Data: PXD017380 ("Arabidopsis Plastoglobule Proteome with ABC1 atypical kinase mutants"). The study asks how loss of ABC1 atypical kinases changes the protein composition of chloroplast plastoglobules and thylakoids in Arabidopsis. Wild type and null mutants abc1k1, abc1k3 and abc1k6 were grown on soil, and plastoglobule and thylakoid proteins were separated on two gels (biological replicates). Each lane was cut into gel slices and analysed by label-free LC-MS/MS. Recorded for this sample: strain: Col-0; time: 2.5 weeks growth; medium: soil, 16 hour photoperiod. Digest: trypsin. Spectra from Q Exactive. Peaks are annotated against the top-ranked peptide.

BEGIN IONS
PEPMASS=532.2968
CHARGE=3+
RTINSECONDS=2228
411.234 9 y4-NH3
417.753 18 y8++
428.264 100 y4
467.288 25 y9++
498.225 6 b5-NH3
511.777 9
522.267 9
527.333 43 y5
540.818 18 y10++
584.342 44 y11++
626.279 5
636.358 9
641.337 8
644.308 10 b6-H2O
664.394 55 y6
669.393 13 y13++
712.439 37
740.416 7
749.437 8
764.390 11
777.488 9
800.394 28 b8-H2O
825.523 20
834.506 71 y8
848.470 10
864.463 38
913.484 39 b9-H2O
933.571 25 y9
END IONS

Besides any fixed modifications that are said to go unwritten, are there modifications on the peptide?
No reportable modification.

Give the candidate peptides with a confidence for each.
1) QEGLSFVGLHVPVGR (0.99)

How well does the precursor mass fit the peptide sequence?
Taking 532.2949 as the calculated m/z, the error equals +3.7 ppm.

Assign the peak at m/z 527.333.
The ion observed at m/z 527.333 is y5. It represents the last 5 residues (VPVGR), charge 1+.

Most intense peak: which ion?
m/z 428.264 = y4; the last 4 residues (PVGR), charge 1+.

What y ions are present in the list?
y4, y5, y6, y8, y9, y10, y11 and y13.